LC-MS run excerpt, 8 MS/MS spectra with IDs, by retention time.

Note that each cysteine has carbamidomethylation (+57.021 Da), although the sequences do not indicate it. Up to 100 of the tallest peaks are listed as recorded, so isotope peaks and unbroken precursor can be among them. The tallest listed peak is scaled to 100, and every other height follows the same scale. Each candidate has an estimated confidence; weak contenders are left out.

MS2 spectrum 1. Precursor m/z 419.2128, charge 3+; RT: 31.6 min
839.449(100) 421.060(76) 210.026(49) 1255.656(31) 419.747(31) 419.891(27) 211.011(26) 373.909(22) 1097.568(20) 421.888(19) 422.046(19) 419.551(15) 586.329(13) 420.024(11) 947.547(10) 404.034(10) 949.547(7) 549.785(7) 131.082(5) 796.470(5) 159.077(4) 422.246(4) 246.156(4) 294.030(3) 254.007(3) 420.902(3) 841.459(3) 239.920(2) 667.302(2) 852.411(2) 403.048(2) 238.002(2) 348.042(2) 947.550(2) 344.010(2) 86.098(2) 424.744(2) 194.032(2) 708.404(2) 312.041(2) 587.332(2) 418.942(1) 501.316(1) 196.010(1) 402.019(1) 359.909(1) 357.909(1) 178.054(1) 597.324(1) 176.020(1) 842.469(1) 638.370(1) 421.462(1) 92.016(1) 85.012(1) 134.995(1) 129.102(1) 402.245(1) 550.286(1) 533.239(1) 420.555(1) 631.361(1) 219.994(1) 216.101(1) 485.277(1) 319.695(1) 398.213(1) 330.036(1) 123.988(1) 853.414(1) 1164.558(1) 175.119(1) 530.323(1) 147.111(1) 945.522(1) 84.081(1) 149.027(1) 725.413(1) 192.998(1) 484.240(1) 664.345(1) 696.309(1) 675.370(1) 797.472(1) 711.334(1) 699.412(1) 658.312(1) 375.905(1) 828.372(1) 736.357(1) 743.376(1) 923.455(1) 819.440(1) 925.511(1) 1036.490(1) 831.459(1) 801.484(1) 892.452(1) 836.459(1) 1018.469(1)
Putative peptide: SAGDEPIPKDAR (very likely)
Share of listed intensity explained: 10% | From protein: Glucans biosynthesis glucosyltransferase H (opgH, C3K816) | Taxon: Pseudomonas fluorescens | Measured neutral mass: 1254.617 Da | Order not fixed by the main ion series: S1-A2, P8-D10
Fragment annotation:
84.081 Imm-K-17
86.098 Imm-L/I
131.082 a2
159.077 b2
175.119 y1
216.101 b3
246.156 y2
586.329 y5
587.332 y5 M+1
699.412 y6
796.470 y7
797.472 y7 M+1
925.511 y8
1097.568 y10

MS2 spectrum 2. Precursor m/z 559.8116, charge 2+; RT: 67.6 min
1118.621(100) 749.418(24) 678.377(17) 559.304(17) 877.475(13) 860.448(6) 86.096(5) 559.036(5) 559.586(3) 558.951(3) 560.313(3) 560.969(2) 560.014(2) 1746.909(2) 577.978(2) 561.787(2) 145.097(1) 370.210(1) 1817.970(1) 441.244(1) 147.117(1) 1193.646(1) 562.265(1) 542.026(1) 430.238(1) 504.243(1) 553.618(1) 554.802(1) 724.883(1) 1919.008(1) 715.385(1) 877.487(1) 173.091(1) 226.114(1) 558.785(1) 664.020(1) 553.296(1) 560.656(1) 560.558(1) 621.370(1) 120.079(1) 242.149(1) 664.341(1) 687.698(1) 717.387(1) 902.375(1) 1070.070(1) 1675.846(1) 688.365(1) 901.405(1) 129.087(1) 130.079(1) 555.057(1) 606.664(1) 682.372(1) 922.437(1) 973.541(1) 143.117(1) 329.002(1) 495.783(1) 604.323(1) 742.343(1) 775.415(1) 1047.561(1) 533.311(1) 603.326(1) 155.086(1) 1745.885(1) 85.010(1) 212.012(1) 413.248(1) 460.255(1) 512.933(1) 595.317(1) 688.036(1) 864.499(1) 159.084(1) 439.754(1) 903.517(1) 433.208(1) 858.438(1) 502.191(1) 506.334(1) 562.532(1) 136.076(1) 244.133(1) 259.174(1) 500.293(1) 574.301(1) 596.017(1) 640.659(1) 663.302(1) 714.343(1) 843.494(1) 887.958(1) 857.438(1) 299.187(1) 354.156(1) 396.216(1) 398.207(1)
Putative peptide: AGIQAGDFIVK (very likely)
Share of listed intensity explained: 66% | Measured neutral mass: 1117.609 Da | Order not fixed by the main ion series: A1-G2, G6-D7, F8-K11
Fragment annotation:
86.096 Imm-L/I
120.079 Imm-F
242.149 b3
370.210 b4
413.248 a5
430.238 y8-18^2
433.208 GDFI internal
441.244 b5
495.783 y9^2
506.334 y4
678.377 y6
742.343 b8-18
749.418 y7
860.448 y8-17
877.475 y8
973.541 y9-17
1118.621 p

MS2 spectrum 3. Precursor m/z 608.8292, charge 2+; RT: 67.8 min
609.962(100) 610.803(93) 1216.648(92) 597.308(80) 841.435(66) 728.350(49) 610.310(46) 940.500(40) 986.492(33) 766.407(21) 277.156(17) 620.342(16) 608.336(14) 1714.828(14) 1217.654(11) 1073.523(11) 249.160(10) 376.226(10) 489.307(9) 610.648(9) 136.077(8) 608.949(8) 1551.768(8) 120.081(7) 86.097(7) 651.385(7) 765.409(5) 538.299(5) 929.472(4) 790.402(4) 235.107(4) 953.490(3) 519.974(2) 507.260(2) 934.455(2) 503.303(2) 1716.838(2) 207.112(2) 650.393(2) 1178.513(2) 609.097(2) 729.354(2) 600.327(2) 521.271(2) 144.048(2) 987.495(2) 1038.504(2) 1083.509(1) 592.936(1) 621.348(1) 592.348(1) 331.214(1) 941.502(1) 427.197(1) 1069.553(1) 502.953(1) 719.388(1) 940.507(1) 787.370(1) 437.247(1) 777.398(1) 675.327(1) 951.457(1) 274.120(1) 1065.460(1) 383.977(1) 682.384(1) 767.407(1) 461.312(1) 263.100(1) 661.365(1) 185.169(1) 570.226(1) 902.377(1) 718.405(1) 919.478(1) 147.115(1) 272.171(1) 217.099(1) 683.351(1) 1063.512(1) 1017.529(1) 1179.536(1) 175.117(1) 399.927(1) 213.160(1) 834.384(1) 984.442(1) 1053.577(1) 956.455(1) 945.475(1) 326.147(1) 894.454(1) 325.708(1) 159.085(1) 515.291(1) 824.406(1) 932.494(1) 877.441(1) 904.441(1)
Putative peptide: YLVLMPNNPR (very likely)
Share of listed intensity explained: 48% | Measured neutral mass: 1215.644 Da | Order not fixed by the main ion series: P6-N8
Fragment annotation:
86.097 Imm-L/I
136.077 Imm-Y
175.117 y1
213.160 LV internal
249.160 a2
272.171 y2
277.156 b2
326.147 PNN internal
376.226 b3
461.312 a4
489.307 b4
597.308 y5
600.327 p-17^2
620.342 b5
621.348 b5 M+1
728.350 y6
729.354 y6 M+1
824.406 y7-17
841.435 y7
940.500 y8
941.502 y8 M+1
945.475 b8
1053.577 y9
1216.648 p
1217.654 p M+1

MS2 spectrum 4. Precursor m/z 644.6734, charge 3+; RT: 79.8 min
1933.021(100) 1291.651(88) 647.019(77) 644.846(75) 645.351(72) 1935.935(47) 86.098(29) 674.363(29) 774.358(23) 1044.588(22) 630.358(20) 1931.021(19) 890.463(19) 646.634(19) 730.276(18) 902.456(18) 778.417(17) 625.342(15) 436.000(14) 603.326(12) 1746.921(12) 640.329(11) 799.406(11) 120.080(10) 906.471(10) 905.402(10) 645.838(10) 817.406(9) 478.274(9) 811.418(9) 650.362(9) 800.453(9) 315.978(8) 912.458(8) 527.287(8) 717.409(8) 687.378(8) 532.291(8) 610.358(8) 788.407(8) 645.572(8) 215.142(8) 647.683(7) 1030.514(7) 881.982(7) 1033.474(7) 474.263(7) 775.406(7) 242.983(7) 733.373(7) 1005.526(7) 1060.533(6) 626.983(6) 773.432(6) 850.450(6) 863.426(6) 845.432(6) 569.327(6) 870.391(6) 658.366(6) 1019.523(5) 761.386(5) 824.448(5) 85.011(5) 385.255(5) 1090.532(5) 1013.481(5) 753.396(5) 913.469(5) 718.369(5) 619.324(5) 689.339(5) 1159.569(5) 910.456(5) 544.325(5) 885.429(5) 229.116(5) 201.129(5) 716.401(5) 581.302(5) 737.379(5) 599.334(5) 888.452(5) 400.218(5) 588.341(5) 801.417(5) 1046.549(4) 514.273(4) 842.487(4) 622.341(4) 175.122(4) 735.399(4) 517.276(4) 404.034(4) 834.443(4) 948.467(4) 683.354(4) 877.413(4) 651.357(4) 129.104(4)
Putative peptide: LTTLSAALASDDVAAM(+15.99)PIR (very likely)
Share of listed intensity explained: 11% | Measured neutral mass: 1930.998 Da | Order not fixed by the main ion series: L1-T2, T3-A7, L8-A9, S10-D11, P17-I18
Fragment annotation:
86.098 Imm-L/I
175.122 y1
215.142 b2
385.255 y3
532.291 y4
569.327 b6-18
603.326 y5
658.366 b7
674.363 y6
773.432 y7
842.487 b9
850.450 y17-18^2
888.452 y8
1090.532 y10
1159.569 b12

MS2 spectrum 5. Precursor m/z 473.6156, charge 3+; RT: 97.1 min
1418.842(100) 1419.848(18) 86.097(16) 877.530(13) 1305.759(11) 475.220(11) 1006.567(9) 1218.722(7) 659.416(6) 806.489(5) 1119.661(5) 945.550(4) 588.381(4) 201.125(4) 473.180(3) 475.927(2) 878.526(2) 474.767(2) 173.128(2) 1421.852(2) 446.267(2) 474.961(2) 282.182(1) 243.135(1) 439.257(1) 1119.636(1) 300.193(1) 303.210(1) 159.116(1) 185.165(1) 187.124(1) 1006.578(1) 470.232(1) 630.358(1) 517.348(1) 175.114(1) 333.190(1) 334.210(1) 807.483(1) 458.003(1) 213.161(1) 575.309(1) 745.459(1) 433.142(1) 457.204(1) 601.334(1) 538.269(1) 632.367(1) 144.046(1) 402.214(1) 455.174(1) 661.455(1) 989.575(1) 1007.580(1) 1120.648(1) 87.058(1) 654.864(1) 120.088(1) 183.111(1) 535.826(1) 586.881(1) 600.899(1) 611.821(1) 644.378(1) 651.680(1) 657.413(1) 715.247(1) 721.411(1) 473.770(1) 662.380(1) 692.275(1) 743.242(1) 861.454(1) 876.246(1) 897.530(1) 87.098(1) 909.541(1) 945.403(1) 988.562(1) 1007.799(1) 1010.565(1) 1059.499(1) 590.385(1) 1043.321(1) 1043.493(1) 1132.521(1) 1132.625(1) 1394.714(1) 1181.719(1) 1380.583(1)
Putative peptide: ISVLEAFAATLKR (near certain)
Share of listed intensity explained: 78% | From protein: N-succinylglutamate 5-semialdehyde dehydrogenase (astD, A0A5E6T992) | Taxon: Pseudomonas fluorescens | Measured neutral mass: 1417.825 Da | Order not fixed by the main ion series: T10-L11, K12-R13
Fragment annotation:
86.097 Imm-L/I
173.128 a2
183.111 b2-18
201.125 b2
282.182 b3-18
300.193 b3
303.210 y2
517.348 y4
588.381 y5
644.378 y12-18^2
659.416 y6
806.489 y7
877.530 y8
878.526 y8 M+1
988.562 y9-18
1006.567 y9
1007.580 y9 M+1
1119.661 y10
1218.722 y11
1305.759 y12
1418.842 p
1419.848 p M+1

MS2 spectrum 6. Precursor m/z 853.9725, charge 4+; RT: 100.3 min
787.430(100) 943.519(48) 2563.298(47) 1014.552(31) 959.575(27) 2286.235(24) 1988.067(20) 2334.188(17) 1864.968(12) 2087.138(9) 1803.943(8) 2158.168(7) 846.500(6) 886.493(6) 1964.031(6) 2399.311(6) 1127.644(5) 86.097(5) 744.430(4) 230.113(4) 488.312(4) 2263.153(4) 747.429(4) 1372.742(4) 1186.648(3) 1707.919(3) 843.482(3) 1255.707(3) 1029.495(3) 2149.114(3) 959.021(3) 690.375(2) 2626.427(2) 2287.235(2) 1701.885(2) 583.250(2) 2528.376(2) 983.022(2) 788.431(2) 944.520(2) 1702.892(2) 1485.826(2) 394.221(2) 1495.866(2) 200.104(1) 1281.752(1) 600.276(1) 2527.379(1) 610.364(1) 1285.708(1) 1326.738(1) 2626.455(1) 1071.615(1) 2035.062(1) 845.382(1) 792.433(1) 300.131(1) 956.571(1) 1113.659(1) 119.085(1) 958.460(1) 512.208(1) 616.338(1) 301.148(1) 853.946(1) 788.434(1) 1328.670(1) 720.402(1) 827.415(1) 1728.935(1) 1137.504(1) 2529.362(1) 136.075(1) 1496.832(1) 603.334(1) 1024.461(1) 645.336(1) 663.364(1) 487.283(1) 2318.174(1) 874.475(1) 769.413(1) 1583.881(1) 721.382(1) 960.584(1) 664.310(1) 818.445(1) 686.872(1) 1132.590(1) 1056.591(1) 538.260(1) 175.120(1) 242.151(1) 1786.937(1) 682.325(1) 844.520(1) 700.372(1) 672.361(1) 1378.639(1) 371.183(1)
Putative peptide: IVFLHHVLPGPASQSYGLAVAQLAGVPSEVISR (near certain)
Share of listed intensity explained: 69% | From protein: DNA mismatch repair protein MutS (mutS, A0A0N9VZH6) | Taxon: Pseudomonas fluorescens | Measured neutral mass: 3411.861 Da | Order not fixed by the main ion series: I1-H5, P9-G10, P11-A12, S13-Q14, Y16-G17, E29-S32
Fragment annotation:
86.097 Imm-L/I
136.075 Imm-Y
175.120 y1
200.104 AQ internal
242.151 QL internal
394.221 y7^2
538.260 PGPASQ internal
603.334 y5
610.364 b5
663.364 b19^3
672.361 y6-18
690.375 y6
747.429 b6
769.413 y7-18
787.430 y7
788.431 y7 M+1
788.434 y7 M+1
792.433 b15^2
846.500 b7
886.493 y8
943.519 y9
944.520 y9 M+1
959.021 b18^2
959.575 b8
960.584 b8 M+1
1014.552 y10
1113.659 b10
1127.644 y11
1255.707 y12
1281.752 b12
1326.738 y13
1496.832 b14
1583.881 b15
1728.935 b16-18
1786.937 b17-17
1803.943 b17
1988.067 b19
2087.138 b20
2158.168 b21
2286.235 b22
2287.235 b22 M+1
2399.311 b23
2527.379 b25
2528.376 b25 M+1
2529.362 b25 M+2
2626.455 b26

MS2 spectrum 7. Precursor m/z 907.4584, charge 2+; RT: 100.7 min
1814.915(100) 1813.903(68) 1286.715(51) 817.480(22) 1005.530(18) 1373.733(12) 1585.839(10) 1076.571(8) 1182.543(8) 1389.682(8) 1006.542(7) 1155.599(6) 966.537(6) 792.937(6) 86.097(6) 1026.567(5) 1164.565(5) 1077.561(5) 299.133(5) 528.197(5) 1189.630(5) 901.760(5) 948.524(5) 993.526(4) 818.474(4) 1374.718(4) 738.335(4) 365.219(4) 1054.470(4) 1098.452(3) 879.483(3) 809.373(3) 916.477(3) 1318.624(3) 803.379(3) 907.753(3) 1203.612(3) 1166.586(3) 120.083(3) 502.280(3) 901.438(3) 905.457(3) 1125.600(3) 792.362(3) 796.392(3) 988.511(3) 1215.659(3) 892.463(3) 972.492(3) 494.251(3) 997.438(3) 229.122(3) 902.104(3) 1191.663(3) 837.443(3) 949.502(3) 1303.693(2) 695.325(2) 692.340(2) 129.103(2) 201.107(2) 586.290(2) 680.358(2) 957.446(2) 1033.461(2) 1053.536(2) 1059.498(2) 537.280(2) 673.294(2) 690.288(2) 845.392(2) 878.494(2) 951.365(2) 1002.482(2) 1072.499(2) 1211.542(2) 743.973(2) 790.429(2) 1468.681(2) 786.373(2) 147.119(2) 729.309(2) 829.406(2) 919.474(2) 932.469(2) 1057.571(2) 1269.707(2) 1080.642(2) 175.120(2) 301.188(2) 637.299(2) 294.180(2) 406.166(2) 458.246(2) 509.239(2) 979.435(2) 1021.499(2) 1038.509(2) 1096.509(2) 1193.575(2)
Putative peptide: NDPNSPIAGMPILEAFK (near certain)
Share of listed intensity explained: 61% | Measured neutral mass: 1812.902 Da | Order not fixed by the main ion series: N1-D2, P3-N4, P6-I7, P11-L13, F16-K17
Fragment annotation:
86.097 Imm-L/I
120.083 Imm-F
129.103 y1-18
294.180 y2
299.133 a3
365.219 y3
494.251 y4
528.197 b5
738.335 b7
792.362 b8-17
792.937 y15^2
809.373 b8
817.480 y7
948.524 y8
979.435 b10-18
988.511 y9-17
997.438 b10
1005.530 y9
1006.542 y9 M+1
1076.571 y10
1269.707 y12-17
1286.715 y12
1373.733 y13
1813.903 p
1814.915 p M+1

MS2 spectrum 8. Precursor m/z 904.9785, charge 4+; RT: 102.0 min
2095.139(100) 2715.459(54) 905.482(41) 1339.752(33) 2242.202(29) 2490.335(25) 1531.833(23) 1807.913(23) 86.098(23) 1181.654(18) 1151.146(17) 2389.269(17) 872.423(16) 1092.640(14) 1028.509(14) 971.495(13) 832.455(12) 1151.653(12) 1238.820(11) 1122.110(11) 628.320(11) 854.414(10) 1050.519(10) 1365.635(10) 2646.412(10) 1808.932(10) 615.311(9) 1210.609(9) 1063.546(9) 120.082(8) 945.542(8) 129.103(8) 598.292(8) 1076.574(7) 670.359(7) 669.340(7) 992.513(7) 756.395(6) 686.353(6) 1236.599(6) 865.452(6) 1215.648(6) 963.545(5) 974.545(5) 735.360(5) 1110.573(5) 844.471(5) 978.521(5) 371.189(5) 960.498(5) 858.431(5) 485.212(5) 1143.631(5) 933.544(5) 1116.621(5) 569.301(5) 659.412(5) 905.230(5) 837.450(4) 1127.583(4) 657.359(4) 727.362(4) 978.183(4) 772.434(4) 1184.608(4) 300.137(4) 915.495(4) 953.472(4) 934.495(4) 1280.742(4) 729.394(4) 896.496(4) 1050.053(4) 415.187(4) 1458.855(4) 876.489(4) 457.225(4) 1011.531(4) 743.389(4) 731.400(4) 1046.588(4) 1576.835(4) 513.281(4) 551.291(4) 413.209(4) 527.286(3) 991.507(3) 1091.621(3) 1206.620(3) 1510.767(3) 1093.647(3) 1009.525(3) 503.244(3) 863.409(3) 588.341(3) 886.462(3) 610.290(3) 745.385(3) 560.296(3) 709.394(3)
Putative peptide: QLEMLAGEVGVTFFPSDLSQKPVDIANAAIKEAK (very likely)
Share of listed intensity explained: 41% | From protein: Signal recognition particle protein (ffh, C3K1H2) | Taxon: Pseudomonas fluorescens | Measured neutral mass: 3615.885 Da | Order not fixed by the main ion series: Q1-E3, M4-L5, P15-K21, P22-V23, D24-A26, N27-A28, A29-K34
Fragment annotation:
86.098 Imm-L/I
120.082 Imm-F
129.103 y1-18
371.189 b3
485.212 b4-17
598.292 b5-17
615.311 b5
659.412 y6
669.340 b6-17
686.353 b6
743.389 b7
844.471 y8
854.414 b8-18
872.423 b8
953.472 b9-18
971.495 b9
1028.509 b10
1127.583 b11
1143.631 y11
1210.609 b12-18
1339.752 y13
2095.139 y20
2242.202 y21
2389.269 y22
2490.335 y23
2646.412 y25

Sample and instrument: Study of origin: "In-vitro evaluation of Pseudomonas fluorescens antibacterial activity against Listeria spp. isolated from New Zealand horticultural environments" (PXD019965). The sample analysed here came from Pseudomonas fluorescens. Recorded for this sample: material: cells; medium: BHI broth; time: 24 h growth; extract: whole-cell lysate, tryptic digest. The proteins had been digested by trypsin. For these measurements the instrument was TripleTOF 6600.